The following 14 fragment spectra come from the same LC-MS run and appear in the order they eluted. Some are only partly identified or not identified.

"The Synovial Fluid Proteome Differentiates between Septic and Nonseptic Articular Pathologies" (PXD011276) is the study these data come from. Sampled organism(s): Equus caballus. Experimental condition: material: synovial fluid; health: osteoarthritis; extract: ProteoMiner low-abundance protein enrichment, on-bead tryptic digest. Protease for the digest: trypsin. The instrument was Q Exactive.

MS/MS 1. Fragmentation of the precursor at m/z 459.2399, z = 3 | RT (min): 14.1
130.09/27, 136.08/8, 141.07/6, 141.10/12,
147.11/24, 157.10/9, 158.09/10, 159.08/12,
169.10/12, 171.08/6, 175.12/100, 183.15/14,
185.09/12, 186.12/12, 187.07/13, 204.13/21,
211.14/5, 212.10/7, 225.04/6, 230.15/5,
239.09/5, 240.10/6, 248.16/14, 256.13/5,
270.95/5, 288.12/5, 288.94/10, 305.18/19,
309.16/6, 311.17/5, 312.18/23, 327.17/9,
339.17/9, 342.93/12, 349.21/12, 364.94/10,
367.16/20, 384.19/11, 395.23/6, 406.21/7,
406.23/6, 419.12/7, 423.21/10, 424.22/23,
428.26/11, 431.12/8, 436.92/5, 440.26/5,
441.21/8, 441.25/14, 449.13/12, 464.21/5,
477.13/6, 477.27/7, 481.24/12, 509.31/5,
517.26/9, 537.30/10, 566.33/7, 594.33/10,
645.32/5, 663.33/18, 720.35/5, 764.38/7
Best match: (cam)-ESKPLTGEQTTK
Reliability: likely
Competing matches: none found
Peaks accounted for:
147.11,y1
248.16,y2
349.21,y3
477.27,y4
663.33,y6
764.38,y7
187.07,b1
130.09,y1-NH3
230.15,y2-H2O
645.32,y6-H2O
384.19,b3-H2O
481.24,b4-H2O
594.33,b5-H2O
159.08,a1
288.12,int(TGE)

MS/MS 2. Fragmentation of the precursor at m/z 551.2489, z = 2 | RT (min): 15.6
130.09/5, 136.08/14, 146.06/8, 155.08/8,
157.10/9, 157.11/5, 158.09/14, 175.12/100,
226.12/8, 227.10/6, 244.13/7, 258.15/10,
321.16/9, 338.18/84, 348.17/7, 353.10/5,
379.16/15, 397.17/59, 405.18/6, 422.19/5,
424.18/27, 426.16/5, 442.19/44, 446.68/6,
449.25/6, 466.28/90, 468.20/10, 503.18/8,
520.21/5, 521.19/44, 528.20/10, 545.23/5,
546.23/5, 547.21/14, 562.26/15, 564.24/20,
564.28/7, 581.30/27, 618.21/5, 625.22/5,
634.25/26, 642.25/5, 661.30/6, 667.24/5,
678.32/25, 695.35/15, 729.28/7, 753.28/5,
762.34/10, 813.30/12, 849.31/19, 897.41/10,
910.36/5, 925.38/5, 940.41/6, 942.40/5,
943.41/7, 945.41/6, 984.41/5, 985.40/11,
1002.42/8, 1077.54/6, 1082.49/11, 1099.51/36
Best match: VGPENDKYR, carrying an aluminium ion in place of three protons (+23.958 Da) at an undetermined site
Reliability: probable
Competing matches: none found
Protein match: Fibrinogen gamma chain (FGG, F6W2Y1)
Protein positions: 300-308
Species: Equus caballus
Peaks accounted for:
175.12,y1
338.18,y2
466.28,y3
581.30,y4
695.35,y5
945.41,y7
1002.42,y8
157.10,b2
521.19,b5
157.11,y1-H2O
158.09,y1-NH3
321.16,y2-NH3
449.25,y3-NH3
564.28,y4-NH3
678.32,y5-NH3
984.41,y8-H2O
985.40,y8-NH3
503.18,b5-H2O
618.21,b6-H2O
155.08,int(GP)
244.13,int(DK)
136.08,Y immonium

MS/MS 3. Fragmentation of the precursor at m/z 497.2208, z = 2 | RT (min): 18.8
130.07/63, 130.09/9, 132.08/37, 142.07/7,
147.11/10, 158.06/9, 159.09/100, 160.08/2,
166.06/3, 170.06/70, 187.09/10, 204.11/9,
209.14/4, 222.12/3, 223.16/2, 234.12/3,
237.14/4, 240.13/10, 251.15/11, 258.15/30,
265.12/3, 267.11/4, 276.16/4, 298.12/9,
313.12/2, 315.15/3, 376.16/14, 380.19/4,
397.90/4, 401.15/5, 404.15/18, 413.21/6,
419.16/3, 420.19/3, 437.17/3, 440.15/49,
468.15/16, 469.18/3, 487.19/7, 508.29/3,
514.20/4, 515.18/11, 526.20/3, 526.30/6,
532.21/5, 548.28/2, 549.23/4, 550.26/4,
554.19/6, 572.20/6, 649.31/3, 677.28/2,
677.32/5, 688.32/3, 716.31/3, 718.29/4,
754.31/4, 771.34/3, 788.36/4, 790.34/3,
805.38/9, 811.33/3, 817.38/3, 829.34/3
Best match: WQELHEK with an aluminium ion in place of three protons (+23.958 Da); the site is not settled
Reliability: probable
Competing matches: none found
Protein match: Apolipoprotein A-I (APOA1, A0A9L0RR06)
Protein positions: 142-148
Species: Equus caballus
Peaks accounted for:
147.11,y1
276.16,y2
413.21,y3
526.30,y4
315.15,b2
468.15,b3
718.29,b5
130.09,y1-NH3
258.15,y2-H2O
508.29,y4-H2O
298.12,b2-NH3
440.15,a3
380.19,int(LHE)
404.15,int(E(al)LH)
532.21,int(QE(al)LH)
159.09,W immonium

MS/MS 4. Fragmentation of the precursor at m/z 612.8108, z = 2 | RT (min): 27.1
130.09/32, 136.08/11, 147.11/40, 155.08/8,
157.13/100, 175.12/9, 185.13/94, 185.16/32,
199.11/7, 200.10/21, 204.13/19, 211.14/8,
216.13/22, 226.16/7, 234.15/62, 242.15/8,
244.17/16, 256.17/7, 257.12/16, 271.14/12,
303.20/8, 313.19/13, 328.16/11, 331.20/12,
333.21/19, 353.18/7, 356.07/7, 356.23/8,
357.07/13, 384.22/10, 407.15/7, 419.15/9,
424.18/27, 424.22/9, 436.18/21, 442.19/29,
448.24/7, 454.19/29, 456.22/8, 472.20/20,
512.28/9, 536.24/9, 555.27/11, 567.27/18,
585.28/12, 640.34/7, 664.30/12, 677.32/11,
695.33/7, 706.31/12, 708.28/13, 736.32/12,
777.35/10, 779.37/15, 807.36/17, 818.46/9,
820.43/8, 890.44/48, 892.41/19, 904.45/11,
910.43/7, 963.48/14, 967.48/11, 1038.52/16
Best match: LAAGAQQIDVSK, carrying an aluminium ion in place of three protons (+23.958 Da) at an undetermined site
Reliability: probable
Competing matches: none found
Protein match: Plasminogen (PLG, P80010)
Protein positions: 173-184
Species: Equus caballus
Peaks accounted for:
147.11,y1
234.15,y2
333.21,y3
472.20,y4
585.28,y5
185.13,b2
256.17,b3
313.19,b4
384.22,b5
512.28,b6
640.34,b7
892.41,b9
130.09,y1-NH3
216.13,y2-H2O
454.19,y4-H2O
567.27,y5-H2O
695.33,y6-H2O
157.13,a2
356.23,a5
200.10,int(AQ)
242.15,int(QI)
257.12,int(QQ)
271.14,int(AAGA)
328.16,int(AQQ)

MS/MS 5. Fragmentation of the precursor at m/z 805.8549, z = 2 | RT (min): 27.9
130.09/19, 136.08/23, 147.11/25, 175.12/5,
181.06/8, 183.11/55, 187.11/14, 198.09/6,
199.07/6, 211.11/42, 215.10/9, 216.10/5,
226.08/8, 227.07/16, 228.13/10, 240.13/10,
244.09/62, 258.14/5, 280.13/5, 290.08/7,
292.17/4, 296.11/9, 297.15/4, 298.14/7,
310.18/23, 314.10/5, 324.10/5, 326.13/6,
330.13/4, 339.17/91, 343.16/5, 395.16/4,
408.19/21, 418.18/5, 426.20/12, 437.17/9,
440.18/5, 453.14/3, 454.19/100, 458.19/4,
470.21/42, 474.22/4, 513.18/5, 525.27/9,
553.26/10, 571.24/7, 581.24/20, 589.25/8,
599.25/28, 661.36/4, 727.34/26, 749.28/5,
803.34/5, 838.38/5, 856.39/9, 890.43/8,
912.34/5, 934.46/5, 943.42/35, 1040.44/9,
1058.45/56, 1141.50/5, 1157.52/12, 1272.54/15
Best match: none found

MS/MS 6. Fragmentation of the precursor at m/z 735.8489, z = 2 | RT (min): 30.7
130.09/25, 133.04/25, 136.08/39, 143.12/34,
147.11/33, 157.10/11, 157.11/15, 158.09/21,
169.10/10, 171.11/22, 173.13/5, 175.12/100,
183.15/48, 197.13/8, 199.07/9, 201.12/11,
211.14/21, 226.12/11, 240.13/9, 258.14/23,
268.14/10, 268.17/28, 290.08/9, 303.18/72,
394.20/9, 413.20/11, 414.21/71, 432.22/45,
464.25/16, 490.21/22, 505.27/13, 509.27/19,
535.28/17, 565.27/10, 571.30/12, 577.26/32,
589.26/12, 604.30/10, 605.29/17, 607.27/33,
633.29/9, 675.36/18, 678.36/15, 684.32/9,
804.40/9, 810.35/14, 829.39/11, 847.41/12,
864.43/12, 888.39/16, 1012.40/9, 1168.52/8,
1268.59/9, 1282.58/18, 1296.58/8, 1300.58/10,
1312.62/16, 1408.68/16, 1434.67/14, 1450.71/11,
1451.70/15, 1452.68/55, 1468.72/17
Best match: VAPLSDEFREGAR with an aluminium ion in place of three protons (+23.958 Da); the site is not settled
Reliability: probable
Competing matches: none found
Protein match: Apolipoprotein A-I (APOA1, A0A3Q2KK07)
Protein positions: 120-132
Species: Equus caballus
Peaks accounted for:
175.12,y1
303.18,y3
432.22,y4
864.43,y7
1300.58,y11
171.11,b2
268.17,b3
607.27,b6
1168.52,b10
1296.58,b12
157.11,y1-H2O
158.09,y1-NH3
414.21,y4-H2O
571.30,y5-NH3
847.41,y7-NH3
1282.58,y11-H2O
589.26,b6-H2O
143.12,a2
1268.59,a12
169.10,int(AP)
173.13,int(LS-CO)
183.15,int(PL-CO)
201.12,int(LS)
211.14,int(PL)

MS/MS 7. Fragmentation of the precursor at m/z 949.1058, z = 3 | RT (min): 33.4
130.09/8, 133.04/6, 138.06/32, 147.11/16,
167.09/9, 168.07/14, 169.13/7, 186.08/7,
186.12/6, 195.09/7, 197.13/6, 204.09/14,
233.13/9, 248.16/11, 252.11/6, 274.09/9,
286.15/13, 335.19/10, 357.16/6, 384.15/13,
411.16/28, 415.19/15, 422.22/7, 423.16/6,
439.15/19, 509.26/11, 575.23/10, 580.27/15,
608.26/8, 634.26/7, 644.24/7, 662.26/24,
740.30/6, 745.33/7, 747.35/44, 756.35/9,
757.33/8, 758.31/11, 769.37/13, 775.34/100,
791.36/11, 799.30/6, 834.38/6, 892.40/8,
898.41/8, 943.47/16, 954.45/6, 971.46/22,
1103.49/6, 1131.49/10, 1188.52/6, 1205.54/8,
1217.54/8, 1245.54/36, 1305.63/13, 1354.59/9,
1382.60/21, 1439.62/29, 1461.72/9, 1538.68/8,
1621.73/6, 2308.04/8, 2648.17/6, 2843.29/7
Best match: not identified

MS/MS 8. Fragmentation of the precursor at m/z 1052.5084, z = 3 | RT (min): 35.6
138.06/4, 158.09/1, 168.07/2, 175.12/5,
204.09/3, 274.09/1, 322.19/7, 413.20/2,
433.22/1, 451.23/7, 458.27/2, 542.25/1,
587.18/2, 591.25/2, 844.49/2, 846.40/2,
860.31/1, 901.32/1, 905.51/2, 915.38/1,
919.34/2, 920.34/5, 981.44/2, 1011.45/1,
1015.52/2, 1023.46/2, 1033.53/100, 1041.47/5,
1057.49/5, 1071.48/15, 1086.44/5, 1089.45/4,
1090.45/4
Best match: EVPSEAPAPPADPARPHAC(cam)PDC(cam)GRAFARR
Reliability: unlikely
Competing matches: DGFGLSPGAERTEPFYRPSGGLELYGEPR picked at isotope +1 - unlikely
Peaks accounted for, taking the likeliest candidate:
175.12,y1
413.20,b4
542.25,b5
158.09,y1-NH3

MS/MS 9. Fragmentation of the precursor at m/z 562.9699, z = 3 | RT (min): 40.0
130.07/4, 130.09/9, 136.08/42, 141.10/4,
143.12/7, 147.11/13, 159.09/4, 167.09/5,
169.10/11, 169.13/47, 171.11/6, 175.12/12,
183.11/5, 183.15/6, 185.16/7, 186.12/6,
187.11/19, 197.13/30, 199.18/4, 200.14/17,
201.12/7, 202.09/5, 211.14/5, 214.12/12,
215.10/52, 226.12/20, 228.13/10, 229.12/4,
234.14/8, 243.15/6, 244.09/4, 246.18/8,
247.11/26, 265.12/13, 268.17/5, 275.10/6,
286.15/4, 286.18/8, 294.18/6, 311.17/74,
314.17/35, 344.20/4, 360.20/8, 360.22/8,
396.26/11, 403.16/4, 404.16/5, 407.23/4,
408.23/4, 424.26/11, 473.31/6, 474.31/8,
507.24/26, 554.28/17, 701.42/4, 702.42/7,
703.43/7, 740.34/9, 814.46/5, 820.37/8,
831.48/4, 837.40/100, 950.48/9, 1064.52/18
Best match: VDVLPVNLPGEH(cam)GQR
Reliability: likely
Competing matches: none found
Peaks accounted for:
175.12,y1
360.20,y3
554.28,y4
740.34,y6
837.40,y7
950.48,y8
1064.52,y9
215.10,b2
314.17,b3
286.15,y2-NH3
820.37,y7-NH3
187.11,a2
286.18,a3
268.17,int(LPG)
311.17,int(PVN)
424.26,int(LPVN)

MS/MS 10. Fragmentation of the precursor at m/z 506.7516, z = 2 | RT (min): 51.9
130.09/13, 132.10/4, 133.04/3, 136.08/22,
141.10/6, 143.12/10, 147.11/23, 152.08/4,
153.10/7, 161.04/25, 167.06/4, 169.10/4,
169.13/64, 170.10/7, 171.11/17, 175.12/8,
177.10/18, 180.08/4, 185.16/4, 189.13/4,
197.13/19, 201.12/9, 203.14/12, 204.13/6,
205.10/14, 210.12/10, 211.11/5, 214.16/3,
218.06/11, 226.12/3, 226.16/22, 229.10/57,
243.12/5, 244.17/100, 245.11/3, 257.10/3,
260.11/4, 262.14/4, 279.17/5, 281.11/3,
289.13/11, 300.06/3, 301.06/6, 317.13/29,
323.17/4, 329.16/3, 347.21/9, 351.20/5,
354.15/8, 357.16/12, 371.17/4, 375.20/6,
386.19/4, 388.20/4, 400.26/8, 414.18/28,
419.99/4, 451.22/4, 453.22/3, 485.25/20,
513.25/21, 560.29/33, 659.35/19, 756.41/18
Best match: C(pyrocam)IPVC(cam)GVPK
Reliability: likely
Competing matches: none found
Peaks accounted for:
147.11,y1
244.17,y2
400.26,y4
560.29,y5
659.35,y6
756.41,y7
257.10,b2
354.15,b3
453.22,b4
130.09,y1-NH3
226.16,y2-H2O
229.10,a2
317.13,int(VC(cam)G)
357.16,int(PVC(cam))
414.18,int(PVC(cam)G)
513.25,int(PVC(cam)GV)
133.04,C(cam) immonium

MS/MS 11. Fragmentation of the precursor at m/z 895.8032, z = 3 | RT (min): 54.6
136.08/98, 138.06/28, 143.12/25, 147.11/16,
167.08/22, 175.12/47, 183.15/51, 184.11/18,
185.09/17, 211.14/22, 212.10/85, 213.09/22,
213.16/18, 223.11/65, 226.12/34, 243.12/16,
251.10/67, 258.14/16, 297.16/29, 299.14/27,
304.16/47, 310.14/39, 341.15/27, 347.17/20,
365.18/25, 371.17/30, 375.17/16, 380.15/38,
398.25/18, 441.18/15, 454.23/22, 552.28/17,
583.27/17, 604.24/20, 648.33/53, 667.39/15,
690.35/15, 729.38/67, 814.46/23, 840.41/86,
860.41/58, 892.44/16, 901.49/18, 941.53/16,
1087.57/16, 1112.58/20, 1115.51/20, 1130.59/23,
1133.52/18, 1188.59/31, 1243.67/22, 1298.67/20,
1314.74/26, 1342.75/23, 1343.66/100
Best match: (cam)-LARPATFSQTIVPIC(cam)LPDSGLSER
Reliability: likely
Competing matches: none found
Peaks accounted for:
175.12,y1
304.16,y2
648.33,y6
860.41,y8
1133.52,y10
1343.66,y12
398.25,b3
667.39,b6
814.46,b7
901.49,b8
1130.59,b10
1243.67,b11
1342.75,b12
1115.51,y10-H2O
1112.58,b10-H2O
143.12,a1
1314.74,a12
258.14,int(SGL)
371.17,int(PIC(cam))

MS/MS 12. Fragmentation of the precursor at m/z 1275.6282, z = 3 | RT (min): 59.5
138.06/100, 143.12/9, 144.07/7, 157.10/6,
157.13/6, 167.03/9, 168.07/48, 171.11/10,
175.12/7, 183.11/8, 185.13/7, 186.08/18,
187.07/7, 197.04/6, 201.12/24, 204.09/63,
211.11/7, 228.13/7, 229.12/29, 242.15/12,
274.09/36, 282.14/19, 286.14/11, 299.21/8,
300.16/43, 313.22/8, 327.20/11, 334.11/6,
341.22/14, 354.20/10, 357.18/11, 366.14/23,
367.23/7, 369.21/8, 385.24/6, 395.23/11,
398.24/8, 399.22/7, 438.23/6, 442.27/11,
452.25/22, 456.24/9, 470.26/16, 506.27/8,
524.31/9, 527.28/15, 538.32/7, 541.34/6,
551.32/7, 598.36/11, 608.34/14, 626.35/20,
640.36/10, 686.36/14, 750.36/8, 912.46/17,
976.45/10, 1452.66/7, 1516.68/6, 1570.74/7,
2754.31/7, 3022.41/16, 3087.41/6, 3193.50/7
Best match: EVALGVGIPGDSIVTLADRGEC(cam)VPGEQEPEPM(ox)PFSR
Reliability: unlikely
Competing matches: none found
Peaks accounted for:
175.12,y1
506.27,y4
750.36,y6
976.45,y8
1516.68,y13
229.12,b2
300.16,b3
470.26,b5
626.35,b7
686.36,y6-CH4SO
912.46,y8-CH4SO
3022.41,y28-CH4SO
211.11,b2-H2O
282.14,b3-H2O
395.23,b4-H2O
452.25,b5-H2O
551.32,b6-H2O
608.34,b7-H2O
201.12,a2
442.27,a5
598.36,a7
242.15,int(ALG)
327.20,int(LGVG)
341.22,int(VALG)
367.23,int(VGIP)
385.24,int(VTLA)

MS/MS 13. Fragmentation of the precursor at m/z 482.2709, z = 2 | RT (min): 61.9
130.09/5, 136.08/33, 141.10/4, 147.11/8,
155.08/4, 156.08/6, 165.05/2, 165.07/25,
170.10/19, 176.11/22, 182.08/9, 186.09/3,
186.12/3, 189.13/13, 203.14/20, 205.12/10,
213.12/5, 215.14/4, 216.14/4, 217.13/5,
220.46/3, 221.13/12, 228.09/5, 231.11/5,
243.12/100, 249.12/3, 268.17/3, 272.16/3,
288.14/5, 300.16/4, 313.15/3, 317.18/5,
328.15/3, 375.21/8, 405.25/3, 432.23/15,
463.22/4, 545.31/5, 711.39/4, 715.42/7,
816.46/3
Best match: FTGLIGPMK
Reliability: confident
Competing matches: none found
Modifications: none
Monoisotopic mass: 962.5259 Da
Protein match: Ceruloplasmin (CP, F6PQ46)
Protein positions: 549-557
Species: Equus caballus
Peaks accounted for:
147.11,y1
375.21,y3
432.23,y4
545.31,y5
715.42,y7
816.46,y8
249.12,b2
130.09,y1-NH3
231.11,b2-H2O
288.14,b3-H2O
221.13,a2

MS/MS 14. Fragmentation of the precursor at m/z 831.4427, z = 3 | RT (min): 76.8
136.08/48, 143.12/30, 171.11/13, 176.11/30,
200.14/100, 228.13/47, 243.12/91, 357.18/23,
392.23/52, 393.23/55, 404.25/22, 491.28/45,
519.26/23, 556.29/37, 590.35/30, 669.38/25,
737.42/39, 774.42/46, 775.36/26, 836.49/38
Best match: NLQELLELDSSSSLC(cam)VLVSTVGK picked at isotope +1
Reliability: possible
Competing matches: none found
Peaks accounted for:
404.25,y4
491.28,y5
590.35,y6
228.13,b2
200.14,a2